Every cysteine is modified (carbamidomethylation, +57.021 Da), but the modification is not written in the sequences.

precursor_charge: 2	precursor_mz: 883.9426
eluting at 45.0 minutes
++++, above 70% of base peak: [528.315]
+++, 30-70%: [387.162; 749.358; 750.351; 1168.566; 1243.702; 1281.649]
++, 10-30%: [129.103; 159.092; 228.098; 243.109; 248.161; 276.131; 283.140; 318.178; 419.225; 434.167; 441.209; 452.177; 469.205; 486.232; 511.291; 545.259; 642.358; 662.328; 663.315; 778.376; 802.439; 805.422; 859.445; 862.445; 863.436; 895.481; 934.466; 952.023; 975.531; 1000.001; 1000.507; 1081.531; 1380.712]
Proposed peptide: GSNQVLSFEYNPIGNK (high)
Modified residues: none
Elemental formula: C78H119N21O26
Calculated monoisotopic mass: 1765.8635 Da
Bond coverage: 9 of 15
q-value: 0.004
Measured neutral mass: 1765.871 Da
Cleavage: one end was not made by the enzyme
Stretches of unproven order: G1-Q4, P12-I13, G14-K16
Fragment annotation: y5+ at 528.315 | y10+ at 1168.566 | y11+ at 1281.649 | b4+ at 387.162 | y3+ at 318.178 | y9+ at 1081.531 | internal NQ at 243.109 | y6+ at 642.358 | y7+ at 805.422 | y1-H2O+ at 129.103 | y8+ at 934.466 | b5+ at 486.232 | b5-NH3+ at 469.205 | y5-NH3+ at 511.291 | y12+ at 1380.712

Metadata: Proteolysis was carried out with trypsin. Recorded on Q Exactive.